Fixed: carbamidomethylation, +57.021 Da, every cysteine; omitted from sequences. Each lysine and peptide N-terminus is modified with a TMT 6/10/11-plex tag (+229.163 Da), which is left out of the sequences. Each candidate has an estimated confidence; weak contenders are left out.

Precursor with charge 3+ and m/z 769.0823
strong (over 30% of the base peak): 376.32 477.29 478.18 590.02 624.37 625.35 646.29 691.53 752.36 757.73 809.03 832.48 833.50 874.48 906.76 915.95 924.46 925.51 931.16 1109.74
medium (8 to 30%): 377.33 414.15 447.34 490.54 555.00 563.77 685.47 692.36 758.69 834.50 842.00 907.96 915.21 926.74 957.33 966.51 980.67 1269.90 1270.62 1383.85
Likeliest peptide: AIGTLFFECLN(+0.98)GQFTK
Confidence in the match: strong
Bond coverage: 10 of 15 | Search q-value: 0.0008 | Organism: Paratrimastix pyriformis
Fragment matches: y1 at 376.32, b2 at 414.15, y2 at 477.29, b7++ at 490.54, b8++ at 555.00, y3 at 624.37, b5 at 685.47, b10++ at 691.53, y4 at 752.36, b6 at 832.48, b14++ at 915.21, y6 at 924.46, y6 M+1 at 925.51

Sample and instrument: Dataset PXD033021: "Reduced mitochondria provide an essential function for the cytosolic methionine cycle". In terms of species, the sample is from Paratrimastix pyriformis. Sample details: material: cells; tmt channels: differential centrifugation subcellular fractions (LOPIT). The proteins were cleaved with trypsin. Data were collected with CID fragmentation on Orbitrap Fusion. Fragment tolerance: 0.5 m/z.